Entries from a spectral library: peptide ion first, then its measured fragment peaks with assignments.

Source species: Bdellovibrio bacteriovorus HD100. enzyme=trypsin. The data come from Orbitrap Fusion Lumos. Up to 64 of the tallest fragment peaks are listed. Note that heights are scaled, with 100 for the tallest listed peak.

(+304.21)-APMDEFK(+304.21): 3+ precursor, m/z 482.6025
(451.320, 100%) "y1"
(376.252, 76%) "b1"
(778.392, 58%)
(120.081, 43%) "imm(F)"
(649.348, 29%)
(735.380, 24%)
(664.348, 22%)
(226.819, 22%)
(719.371, 22%) "b4"
(618.399, 20%)
(598.388, 19%) "y2"
(578.312, 18%)
(564.404, 17%)
(535.305, 14%)
(617.395, 14%)
(305.214, 13%) "tag ion"
(434.258, 11%)
(491.278, 10%)
(547.360, 9%)
(848.414, 9%) "b5"
(750.397, 9%)
(344.127, 9%) "int. PMD"
(348.257, 8%) "a1"
(546.357, 8%)
(604.345, 8%) "b3"
(717.401, 8%)
(560.302, 7%)
(882.455, 7%)
(707.386, 6%)
(404.283, 6%)
(375.249, 6%)
(636.353, 6%)
(517.295, 5%)
(717.468, 5%)
(388.288, 5%)
(230.170, 5%)
(621.357, 5%)
(247.129, 5%)
(716.466, 5%)
(450.318, 5%)
(558.357, 5%)
(231.113, 5%)
(245.077, 4%)
(418.300, 4%)
(711.472, 4%)
(576.349, 4%) "a3"
(302.174, 3%)
(298.140, 3%)
(233.180, 3%)
(237.156, 3%)
(299.698, 3%) "y2^2"
(274.184, 3%)
(631.341, 3%)
(406.264, 3%)
(452.286, 3%)
(842.456, 2%) "y4"
(473.304, 2%) "b2"
(854.458, 2%)
(309.704, 2%)
(1376.755, 2%)
(1456.442, 2%)
(350.204, 2%)
(1202.442, 1%)
ID confidence: 0.99

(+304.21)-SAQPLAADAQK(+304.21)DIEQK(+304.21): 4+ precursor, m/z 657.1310
(591.342, 100%) "b3"
(344.701, 22%)
(708.420, 17%) "y3"
(451.320, 17%) "y1"
(913.019, 16%) "y11^2"
(463.283, 16%) "b2"
(401.243, 13%)
(296.175, 11%)
(579.378, 11%) "y2"
(877.500, 10%) "y10^2"
(436.762, 9%)
(480.310, 9%)
(183.149, 9%) "int. PL-CO"
(784.466, 9%) "y8^2"
(841.982, 9%) "y9^2"
(684.921, 8%) "y6^2"
(282.180, 7%) "int. PLA"
(936.531, 7%) "y5"
(801.478, 7%) "b5"
(388.288, 6%)
(305.214, 6%) "tag ion"
(563.348, 6%) "a3"
(468.244, 6%) "int. PLAAD"
(748.950, 6%) "y7^2"
(590.339, 6%)
(747.432, 5%) "int. DAQK(+304.21)"
(392.247, 5%) "b1"
(821.506, 5%) "y4"
(562.349, 5%) "y2-NH3"
(226.824, 5%)
(903.004, 5%) "b12^2"
(387.246, 5%)
(690.412, 5%) "y3-H2O"
(211.144, 4%) "int. PL"
(548.336, 4%) "int. K(+304.21)D"
(872.516, 4%) "b6"
(933.495, 3%)
(561.368, 3%) "y2-H2O"
(862.458, 3%)
(1004.530, 3%)
(676.395, 3%) "int. QK(+304.21)D"
(230.170, 3%)
(258.108, 2%) "int. EQ"
(740.439, 2%) "y7-NH3^2"
(598.389, 2%)
(773.482, 2%) "a5"
(1058.579, 2%) "b8"
(918.520, 2%) "y5-H2O"
(435.290, 2%) "a2"
(912.513, 2%)
(1018.086, 2%) "y13^2"
(1664.902, 2%)
(1117.622, 2%)
(748.445, 2%)
(659.366, 1%)
(632.405, 1%) "int. AQK(+304.21)"
(818.465, 1%)
(1598.875, 1%)
(1669.907, 1%)
(344.200, 1%)
(1593.852, 1%)
(233.180, 1%)
(200.103, 1%) "int. AQ"
(281.680, 1%) "y2-NH3^2"
ID confidence: 0.99

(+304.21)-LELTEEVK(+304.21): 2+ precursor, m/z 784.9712
(1408.799, 100%)
(1411.810, 99%)
(451.319, 72%) "y1"
(1019.555, 66%) "b6"
(1413.818, 65%)
(1407.801, 64%)
(547.339, 55%) "b2"
(418.297, 46%) "b1"
(1118.624, 41%) "b7"
(660.424, 39%) "b3"
(909.518, 33%) "y5"
(890.513, 32%) "b5"
(226.825, 30%)
(679.429, 28%) "y3"
(550.386, 27%) "y2"
(305.214, 26%) "tag ion"
(808.471, 24%) "y4"
(1151.647, 24%) "y7"
(1022.604, 22%) "y6"
(761.471, 22%) "b4"
(775.966, 16%) "parent-H2O^2"
(230.170, 16%)
(390.302, 16%) "a1"
(1339.771, 15%)
(1264.734, 14%)
(1390.784, 14%)
(233.179, 12%)
(1393.796, 10%)
(1336.754, 9%)
(632.427, 9%) "a3"
(872.505, 6%) "b5-H2O"
(1396.804, 6%)
(1395.809, 6%)
(991.555, 6%) "a6"
(232.176, 5%)
(519.346, 5%) "a2"
(388.287, 5%)
(1133.639, 5%) "y7-H2O"
(1149.630, 5%)
(1389.787, 5%)
(1136.640, 5%)
(790.465, 4%) "y4-H2O"
(1090.624, 4%) "a7"
(420.241, 4%)
(1439.807, 4%)
(226.810, 4%)
(1184.652, 4%)
(1177.631, 4%)
(862.521, 3%) "a5"
(1248.667, 3%)
(1118.769, 3%)
(1100.083, 3%)
(961.500, 3%)
(1437.784, 3%)
(1001.539, 3%) "b6-H2O"
(994.524, 3%)
(1254.680, 3%)
(1258.704, 3%)
(743.456, 3%) "b4-H2O"
(752.891, 3%)
(503.820, 2%)
(762.963, 2%)
(958.494, 2%)
(360.139, 2%) "int. TEE"
ID confidence: 0.99

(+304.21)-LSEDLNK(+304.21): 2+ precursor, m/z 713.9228
(1271.722, 100%)
(1269.717, 51%)
(749.399, 44%) "b4"
(418.298, 27%) "b1"
(678.446, 26%) "y3"
(1009.547, 25%) "y6"
(451.320, 22%) "y1"
(305.214, 21%) "tag ion"
(230.170, 20%)
(226.822, 19%)
(565.363, 19%) "y2"
(1266.704, 17%)
(976.526, 15%) "b6"
(862.484, 15%) "b5"
(1197.676, 14%)
(1265.708, 13%)
(390.304, 12%) "a1"
(1254.704, 12%)
(388.288, 11%)
(505.331, 10%) "b2"
(793.473, 9%) "y4"
(634.374, 8%) "b3"
(1122.635, 8%)
(994.537, 7%)
(1253.713, 7%)
(922.515, 6%) "y5"
(704.918, 6%) "parent-H2O^2"
(575.347, 5%)
(948.532, 4%) "a6"
(1251.708, 4%)
(1042.561, 4%)
(854.430, 4%)
(1116.606, 4%)
(706.387, 4%)
(777.424, 3%)
(548.338, 3%) "y2-NH3"
(834.487, 3%) "a5"
(233.180, 3%)
(822.454, 3%)
(852.418, 2%)
(606.379, 2%) "a3"
(504.310, 2%)
(1040.543, 2%)
(404.281, 2%)
(1103.651, 2%)
(1118.600, 2%)
(991.530, 2%) "y6-H2O"
(523.330, 2%)
(839.419, 2%)
(616.361, 2%) "b3-H2O"
(1179.659, 2%)
(1194.664, 2%)
(248.194, 2%)
(565.311, 2%)
(1112.602, 2%)
(1300.728, 2%)
(691.409, 1%)
(1043.550, 1%)
(477.059, 1%)
(332.109, 1%) "int. SED"
(376.252, 1%)
(521.323, 1%)
(967.520, 1%)
(686.358, 1%)
ID confidence: 0.99

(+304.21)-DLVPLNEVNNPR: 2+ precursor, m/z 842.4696
(1523.792, 100%)
(1052.543, 94%) "y9"
(632.392, 79%) "b3"
(1528.812, 57%)
(420.240, 55%) "b1"
(1522.793, 53%)
(1526.805, 51%)
(1529.791, 51%)
(1264.696, 49%) "y11"
(533.324, 47%) "b2"
(226.815, 24%)
(599.324, 20%) "y5"
(255.144, 14%) "y2-NH3"
(1530.757, 14%)
(272.170, 13%) "y2"
(1151.615, 13%) "y10"
(1525.734, 12%)
(604.397, 12%) "a3"
(226.831, 11%)
(1506.763, 11%)
(1085.622, 8%) "b7"
(833.469, 8%) "parent-H2O^2"
(454.230, 8%) "int. PLNE"
(833.953, 7%) "parent-NH3^2"
(369.188, 6%) "y3-NH3"
(505.332, 6%) "a2"
(1035.526, 6%) "y9-NH3"
(781.386, 6%)
(1452.764, 6%)
(1379.735, 6%)
(547.284, 6%)
(1454.767, 6%)
(230.170, 5%)
(325.186, 5%) "int. PLN"
(483.229, 5%) "y4-NH3"
(839.459, 5%)
(305.214, 4%) "tag ion"
(825.386, 4%) "y7-NH3"
(500.256, 4%) "y4"
(952.555, 4%)
(956.577, 4%) "b6"
(1298.735, 4%) "b9"
(1103.577, 4%)
(1266.624, 4%)
(1451.758, 3%)
(543.313, 3%)
(419.261, 3%)
(553.297, 3%) "int. PLNEV"
(1184.690, 3%) "b8"
(386.214, 3%) "y3"
(1455.747, 3%)
(1380.693, 3%)
(821.452, 3%)
(667.340, 3%) "int. PLNEVN"
(1009.561, 3%)
(348.258, 3%)
(1362.697, 3%)
(533.373, 3%)
(426.235, 3%)
(728.372, 3%) "y6"
(343.159, 3%) "int. NEV"
(1247.666, 3%) "y11-NH3"
(733.343, 3%)
(451.320, 3%)
ID confidence: 0.99